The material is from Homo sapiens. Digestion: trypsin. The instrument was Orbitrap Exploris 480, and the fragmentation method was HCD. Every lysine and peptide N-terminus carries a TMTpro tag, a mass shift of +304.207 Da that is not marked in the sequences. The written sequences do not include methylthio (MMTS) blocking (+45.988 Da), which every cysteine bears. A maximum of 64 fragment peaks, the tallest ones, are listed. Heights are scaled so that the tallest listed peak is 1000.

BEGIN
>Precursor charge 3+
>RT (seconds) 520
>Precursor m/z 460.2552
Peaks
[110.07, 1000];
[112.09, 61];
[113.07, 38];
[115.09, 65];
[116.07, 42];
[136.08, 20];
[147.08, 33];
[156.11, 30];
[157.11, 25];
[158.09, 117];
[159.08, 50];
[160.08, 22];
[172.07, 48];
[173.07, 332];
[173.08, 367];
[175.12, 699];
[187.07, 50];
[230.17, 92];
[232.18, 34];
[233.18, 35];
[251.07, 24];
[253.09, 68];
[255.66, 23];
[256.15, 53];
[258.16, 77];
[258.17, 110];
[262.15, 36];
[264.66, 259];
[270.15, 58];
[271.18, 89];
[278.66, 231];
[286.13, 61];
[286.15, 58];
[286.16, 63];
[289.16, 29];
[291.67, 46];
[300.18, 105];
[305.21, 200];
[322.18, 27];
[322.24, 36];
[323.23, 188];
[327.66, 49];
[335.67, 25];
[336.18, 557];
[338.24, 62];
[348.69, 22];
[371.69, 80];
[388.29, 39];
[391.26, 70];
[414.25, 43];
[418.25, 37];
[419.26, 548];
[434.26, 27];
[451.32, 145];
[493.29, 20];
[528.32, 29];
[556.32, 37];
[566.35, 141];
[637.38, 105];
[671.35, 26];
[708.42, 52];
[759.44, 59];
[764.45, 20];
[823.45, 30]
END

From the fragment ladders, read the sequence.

The uncharged mass of the precursor at m/z 460.2552 (3+) is 1377.744 Da.

y series, reading in from the C-terminus, initial value water plus a proton (19.018):
y1 451.32: +432.30 = K(+304.21)
y2 566.35: +115.03 = D
y3 637.38: +71.03 = A
y4 708.42: +71.04 = A
y5 823.45: +115.03 = D
Interval from the last y ion to the full peptide (MH+): 555.30 = perhaps H + N, after taking off the terminal +304.21 (order unknown)

Starting from a proton (1.007), the b series reads from the N-terminus:
b1 419.26: +418.25 = N with the terminal +304.21
b2 556.32: +137.06 = H
b3 671.35: +115.03 = D

Peptide match NHDAADK; calc. mass 1377.750 Da.

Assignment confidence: near certain, 99%
Labelled peaks: {"110.07": "immonium H", "336.18": "b3++", "419.26": "b1", "278.66": "b2++", "305.21": "intact tag", "451.32": "y1", "566.35": "y2", "637.38": "y3", "371.69": "b4++", "391.26": "a1", "253.09": "internal-HD", "270.15": "b2-NH3++", "708.42": "y4", "159.08": "internal-DA-CO", "187.07": "internal-DA", "327.66": "b3-NH3++", "556.32": "b2", "823.45": "y5", "528.32": "a2", "671.35": "b3"}